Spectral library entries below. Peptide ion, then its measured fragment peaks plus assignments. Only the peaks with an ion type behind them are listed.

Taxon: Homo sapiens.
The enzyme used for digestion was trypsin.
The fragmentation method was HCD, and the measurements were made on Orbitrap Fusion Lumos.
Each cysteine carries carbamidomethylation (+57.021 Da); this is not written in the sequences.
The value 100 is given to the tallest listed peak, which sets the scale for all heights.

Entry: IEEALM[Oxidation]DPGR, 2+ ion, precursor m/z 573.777
picco 1033.4601 int. 4 y9 | picco 904.4203 int. 18 y8 | picco 840.4202 int. 12 y8-CH4SO | picco 775.3777 int. 14 y7 | picco 711.3771 int. 7 y7-CH4SO | picco 704.3370 int. 10 y6
picco 640.3409 int. 6 y6-CH4SO | picco 591.2548 int. 17 y5 | picco 527.2574 int. 4 y5-CH4SO | picco 444.2220 int. 8 y4 | picco 443.2098 int. 5 b4 | picco 425.2043 int. 2 b4-H2O
picco 376.1551 int. 1 internal LM[Oxidation]D | picco 372.1775 int. 9 b3 | picco 330.1294 int. 5 internal EEA | picco 329.1932 int. 100 y3 | picco 314.1712 int. 4 internal EAL | picco 312.1661 int. 1 y3-NH3
picco 312.1180 int. 4 internal EEA-H2O | picco 263.0685 int. 2 internal M[Oxidation]D | picco 259.0925 int. 7 internal EE | picco 243.1340 int. 50 b2 | picco 241.0823 int. 4 internal EE-H2O | picco 232.1404 int. 1 y2
picco 231.0980 int. 4 internal EE-CO | picco 215.1393 int. 59 a2 | picco 213.0865 int. 2 internal DP | picco 201.0868 int. 5 internal EA | picco 185.1296 int. 1 internal AL | picco 175.1192 int. 15 y1
picco 173.0924 int. 7 internal EA-CO | picco 158.0923 int. 4 y1-NH3 | picco 157.1333 int. 4 internal AL-CO | picco 155.0814 int. 5 internal PG | picco 127.0868 int. 1 internal PG-CO | picco 112.0873 int. 2 Imm-R-NH3
picco 102.0554 int. 17 Imm-E
Conf.: confident